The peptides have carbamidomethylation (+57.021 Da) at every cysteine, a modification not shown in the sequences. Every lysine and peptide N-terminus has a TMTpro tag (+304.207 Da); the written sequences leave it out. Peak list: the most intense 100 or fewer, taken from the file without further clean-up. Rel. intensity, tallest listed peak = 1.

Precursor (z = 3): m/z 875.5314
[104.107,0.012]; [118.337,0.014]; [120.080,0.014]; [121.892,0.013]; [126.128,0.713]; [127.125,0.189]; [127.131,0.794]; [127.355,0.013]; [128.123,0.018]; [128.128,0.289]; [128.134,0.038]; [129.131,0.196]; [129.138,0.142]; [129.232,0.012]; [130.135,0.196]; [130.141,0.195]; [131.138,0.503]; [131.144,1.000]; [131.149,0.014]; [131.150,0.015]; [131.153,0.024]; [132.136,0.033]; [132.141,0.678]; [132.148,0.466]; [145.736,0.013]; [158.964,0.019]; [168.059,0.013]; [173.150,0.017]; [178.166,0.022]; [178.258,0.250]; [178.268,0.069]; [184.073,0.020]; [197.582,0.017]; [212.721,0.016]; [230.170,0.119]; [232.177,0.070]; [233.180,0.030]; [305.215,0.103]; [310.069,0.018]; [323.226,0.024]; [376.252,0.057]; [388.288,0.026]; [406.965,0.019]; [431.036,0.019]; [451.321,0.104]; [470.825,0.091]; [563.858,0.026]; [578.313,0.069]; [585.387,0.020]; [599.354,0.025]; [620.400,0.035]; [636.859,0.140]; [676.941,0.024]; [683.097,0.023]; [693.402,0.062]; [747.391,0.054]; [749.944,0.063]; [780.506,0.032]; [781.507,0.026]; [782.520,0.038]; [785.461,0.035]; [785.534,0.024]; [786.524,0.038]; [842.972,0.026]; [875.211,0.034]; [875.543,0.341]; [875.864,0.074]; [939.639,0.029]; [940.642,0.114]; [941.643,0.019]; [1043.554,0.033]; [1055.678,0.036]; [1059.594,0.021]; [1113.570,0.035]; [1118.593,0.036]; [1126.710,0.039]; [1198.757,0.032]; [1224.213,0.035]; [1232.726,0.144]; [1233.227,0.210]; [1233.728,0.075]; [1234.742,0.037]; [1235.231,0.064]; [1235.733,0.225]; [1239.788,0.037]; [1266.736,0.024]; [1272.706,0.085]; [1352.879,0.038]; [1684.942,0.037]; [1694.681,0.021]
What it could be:
#1 ASDKFDIIADGKK 0.99
Molecular formula: C94[13C]28H202N20[15N]8O33
Error: +1.2 ppm
Intensity explained: 72%
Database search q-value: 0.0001
Protein match: Titin (Ttn, A2ASS6)
Location: 13315-13327
Taxon: Mus musculus
Observed mass: 2623.572 Da
Fragment ions: 120.080 is immonium F | 126.128 is tag reporter | 127.125 is tag reporter | 127.131 is tag reporter | 128.123 is tag reporter | 128.128 is tag reporter | 128.134 is tag reporter | 129.131 is tag reporter | 129.138 is tag reporter | 130.135 is tag reporter | 130.141 is tag reporter | 131.138 is tag reporter | 131.144 is tag reporter | 131.149 is tag reporter | 131.150 is tag reporter | 132.136 is tag reporter | 132.141 is tag reporter | 132.148 is tag reporter | 305.215 is whole tag | 376.252 is b1 | 451.321 is y1 | 470.825 is y3^2 | 563.858 is y5^2 | 578.313 is b3 | 620.400 is y6^2 | 636.859 is b6^2 | 676.941 is y7^2 | 683.097 is y10^3 | 693.402 is b7^2 | 749.944 is b8^2 | 785.461 is b9^2 | 842.972 is b10^2 | 940.642 is y3 | 941.643 is y3+i | 1055.678 is y4 | 1126.710 is y5 | 1239.788 is y6 | 1272.706 is b6 | 1352.879 is y7 | 1684.942 is b10

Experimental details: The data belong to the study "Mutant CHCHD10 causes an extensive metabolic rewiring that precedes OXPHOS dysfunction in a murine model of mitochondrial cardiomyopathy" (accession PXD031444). Biological source: Mus musculus. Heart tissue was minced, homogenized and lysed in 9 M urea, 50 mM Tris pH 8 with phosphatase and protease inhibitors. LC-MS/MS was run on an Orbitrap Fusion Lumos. Conditions of this sample: material: heart. Proteins were proteolysed with trypsin. The mass spectrometer used was Orbitrap Fusion Lumos, with HCD as the fragmentation method.